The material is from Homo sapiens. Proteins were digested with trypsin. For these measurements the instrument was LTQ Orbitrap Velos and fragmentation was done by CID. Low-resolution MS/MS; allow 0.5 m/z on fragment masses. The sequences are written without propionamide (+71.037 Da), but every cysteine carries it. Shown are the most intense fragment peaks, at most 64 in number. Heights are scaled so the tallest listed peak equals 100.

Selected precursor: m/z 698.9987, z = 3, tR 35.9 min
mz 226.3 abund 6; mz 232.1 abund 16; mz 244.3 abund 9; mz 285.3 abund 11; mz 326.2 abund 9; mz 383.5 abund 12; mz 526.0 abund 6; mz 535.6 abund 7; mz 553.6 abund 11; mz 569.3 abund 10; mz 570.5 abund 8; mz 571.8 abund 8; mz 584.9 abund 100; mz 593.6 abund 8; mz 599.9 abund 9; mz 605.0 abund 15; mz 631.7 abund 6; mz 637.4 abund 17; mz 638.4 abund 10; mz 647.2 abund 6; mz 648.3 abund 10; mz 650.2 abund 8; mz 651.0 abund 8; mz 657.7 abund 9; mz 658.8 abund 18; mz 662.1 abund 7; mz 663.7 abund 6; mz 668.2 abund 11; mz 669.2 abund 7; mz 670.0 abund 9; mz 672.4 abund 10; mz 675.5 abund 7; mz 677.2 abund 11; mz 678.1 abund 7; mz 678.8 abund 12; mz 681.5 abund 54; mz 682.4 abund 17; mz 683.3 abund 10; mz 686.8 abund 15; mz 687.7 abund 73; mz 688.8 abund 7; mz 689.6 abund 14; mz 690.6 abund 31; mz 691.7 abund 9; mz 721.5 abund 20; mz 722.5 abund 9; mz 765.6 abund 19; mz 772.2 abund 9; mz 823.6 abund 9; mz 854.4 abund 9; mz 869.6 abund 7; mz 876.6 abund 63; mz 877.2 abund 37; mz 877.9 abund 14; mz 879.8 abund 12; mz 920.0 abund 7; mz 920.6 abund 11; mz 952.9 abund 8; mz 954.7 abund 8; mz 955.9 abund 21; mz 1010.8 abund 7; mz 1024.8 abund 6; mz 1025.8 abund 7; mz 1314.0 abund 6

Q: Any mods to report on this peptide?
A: No modifications to list.

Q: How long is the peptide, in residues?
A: 21 amino acid residues.

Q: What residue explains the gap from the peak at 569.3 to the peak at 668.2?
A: The separation is 98.9, consistent with valine (V) at residue mass 99.1.

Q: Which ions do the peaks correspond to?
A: 584.9 is y17^3+, 876.6 is y17^2+, 955.9 is y19^2+, 721.5 is y14^2+, 765.6 is y7, 637.4 is y19^3+ or b7-17, 383.5 is y7^2+, 668.2 is y6, 285.3 is y5^2+, 569.3 is y5, 648.3 is y13-18^2+, 599.9 is y12^2+, 657.7 is y13^2+, 823.6 is b17-18^2+, 326.2 is b4-18, 571.8 is b12^2+, 920.0 is y18^2+

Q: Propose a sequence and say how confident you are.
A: QGASPNVQDTSGTSPVHDAAR
How sure: very strong, 99%

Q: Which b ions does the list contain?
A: b12.

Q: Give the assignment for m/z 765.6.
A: That peak, m/z 765.6, is y7: the last 7 residues (PVHDAAR), charge 1+.